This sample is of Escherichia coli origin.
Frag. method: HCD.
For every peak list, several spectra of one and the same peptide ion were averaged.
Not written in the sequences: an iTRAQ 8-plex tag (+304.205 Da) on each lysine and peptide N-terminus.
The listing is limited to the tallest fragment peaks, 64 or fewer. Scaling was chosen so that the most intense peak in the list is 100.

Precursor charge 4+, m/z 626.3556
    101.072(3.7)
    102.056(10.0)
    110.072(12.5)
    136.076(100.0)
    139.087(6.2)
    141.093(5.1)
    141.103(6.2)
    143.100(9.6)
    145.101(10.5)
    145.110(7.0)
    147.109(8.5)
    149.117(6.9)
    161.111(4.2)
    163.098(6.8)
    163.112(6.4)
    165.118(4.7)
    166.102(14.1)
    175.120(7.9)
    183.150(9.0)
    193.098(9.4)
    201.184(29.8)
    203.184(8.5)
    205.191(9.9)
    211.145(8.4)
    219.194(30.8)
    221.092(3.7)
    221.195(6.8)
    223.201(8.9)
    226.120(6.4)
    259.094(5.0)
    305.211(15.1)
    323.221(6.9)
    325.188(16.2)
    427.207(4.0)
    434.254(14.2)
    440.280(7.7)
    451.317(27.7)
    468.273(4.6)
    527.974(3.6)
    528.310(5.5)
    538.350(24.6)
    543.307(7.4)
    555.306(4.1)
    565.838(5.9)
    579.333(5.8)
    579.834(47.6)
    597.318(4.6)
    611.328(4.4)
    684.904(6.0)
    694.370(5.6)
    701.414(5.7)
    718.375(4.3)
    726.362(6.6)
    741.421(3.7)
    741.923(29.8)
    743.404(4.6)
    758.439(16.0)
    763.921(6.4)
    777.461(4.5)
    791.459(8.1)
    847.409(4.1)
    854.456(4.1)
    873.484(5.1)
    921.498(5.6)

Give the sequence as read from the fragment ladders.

Given a precursor m/z of 626.3556 and a charge of 4+, the neutral mass equals 2501.393 Da.

y fragments, read from the C-terminus, starting with one water and one proton (19.018):
y1 451.317: +432.299 = K(+304.21)
y2 538.350: +87.033 = S
y3 701.414: +163.064 = Y
y4 758.439: +57.025 = G
y5 921.498: +163.059 = Y
From the last y ion up to MH+: 1580.90 = a gap that this step does not resolve

Reading from the N-terminal end, the b series starts at a proton (1.007):
b1 434.254: +433.247 = E with the terminal +304.21
b2 597.318: +163.064 = Y
b3 726.362: +129.044 = E

b 726.362 plus y 921.498 differs from the neutral mass plus two protons by 855.55 = a gap that this step does not resolve

These singly charged ions give only part of the sequence: EYE[855.55 Da]YGYSK.

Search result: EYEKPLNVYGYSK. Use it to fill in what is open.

The gap of 855.55 is K[iTRAQ8plex]PLNV, calculated 855.548.
The whole peptide comes to 2501.393 Da, against 2501.393 measured.

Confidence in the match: 0.99
Annotation: {"451.317": "y(1)", "538.350": "y(2)", "701.414": "y(3)", "758.439": "y(4)", "921.498": "y(5)", "434.254": "b(1)", "597.318": "b(2)", "726.362": "b(3)", "579.834": "b(4)^2", "684.904": "b(6)^2", "741.923": "b(7)^2", "791.459": "b(8)^2", "183.150": "internal PL-28", "193.098": "internal YG-28", "211.145": "internal PL", "221.092": "internal YG", "325.188": "internal PLN", "102.056": "immonium E", "136.076": "immonium Y", "305.211": "intact tag"}